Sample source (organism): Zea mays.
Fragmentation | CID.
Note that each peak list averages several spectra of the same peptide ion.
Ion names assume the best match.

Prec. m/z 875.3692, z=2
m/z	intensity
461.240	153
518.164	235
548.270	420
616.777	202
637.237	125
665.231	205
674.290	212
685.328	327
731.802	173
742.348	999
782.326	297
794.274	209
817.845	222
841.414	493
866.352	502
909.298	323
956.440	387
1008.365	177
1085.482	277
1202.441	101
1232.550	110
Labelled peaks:
m/z 461.240: y4
m/z 518.164: b5
m/z 548.270: y5
m/z 616.777: y11++
m/z 637.237: a6
m/z 665.231: b6
m/z 674.290: y12++
m/z 685.328: y6
m/z 731.802: y13++
m/z 742.348: y7
m/z 782.326: y14++
m/z 794.274: b7
m/z 817.845: y15++
m/z 841.414: y8
m/z 866.352: precursor-H2O++
m/z 909.298: b8
m/z 956.440: y9
m/z 1008.365: b9
m/z 1085.482: y10
m/z 1202.441: b11
m/z 1232.550: y11
Sequence: DATDDFEDVGHSNTAR
Estimated confidence: high
Modified residues: none
Elemental formula: C70H104N22O31
Monoisotopic mass: 1748.7238 Da
Residues whose order the peaks leave open: N13-R16